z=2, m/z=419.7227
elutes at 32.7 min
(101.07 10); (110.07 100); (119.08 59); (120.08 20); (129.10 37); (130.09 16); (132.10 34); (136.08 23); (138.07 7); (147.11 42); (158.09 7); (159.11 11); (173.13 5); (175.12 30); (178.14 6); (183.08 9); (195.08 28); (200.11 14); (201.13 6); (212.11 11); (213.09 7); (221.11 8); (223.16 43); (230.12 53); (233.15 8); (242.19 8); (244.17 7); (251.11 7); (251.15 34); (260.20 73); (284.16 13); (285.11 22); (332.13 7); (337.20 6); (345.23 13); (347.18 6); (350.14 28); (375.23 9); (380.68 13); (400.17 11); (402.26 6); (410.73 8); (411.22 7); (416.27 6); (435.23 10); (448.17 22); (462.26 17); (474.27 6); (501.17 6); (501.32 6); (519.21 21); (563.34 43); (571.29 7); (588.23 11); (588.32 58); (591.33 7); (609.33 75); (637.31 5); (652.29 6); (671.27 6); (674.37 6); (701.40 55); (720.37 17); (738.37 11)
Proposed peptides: {"TQFSDIK": "99%"}
PTMs: none; Monoisotopic mass: 837.4232 Da; Error: +9.1 ppm; Explained intensity: 34%; Bonds covered: 5 of 6; Neutral mass: 837.431 Da; Order taken from the database: T1-Q2
Fragment assignments: 609.33 (y5), 260.20 (y2), 230.12 (b2), 147.11 (y1), 129.10 (y1-H2O), 350.14 (int. FSD), 120.08 (immonium F), 462.26 (y4), 720.37 (y6-NH3), 130.09 (y1-NH3), 212.11 (b2-H2O), 101.07 (immonium Q), 375.23 (y3), 242.19 (y2-H2O), 332.13 (int. FSD-H2O), 213.09 (b2-NH3)

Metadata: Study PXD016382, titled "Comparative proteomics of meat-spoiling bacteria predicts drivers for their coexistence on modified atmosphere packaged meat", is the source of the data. Conditions of this sample: material: bacterial cells; medium: meat simulation medium; time: exponential growth phase. The protease here was trypsin. The measurements used Q Exactive HF-X as the mass spectrometer and HCD for fragmentation.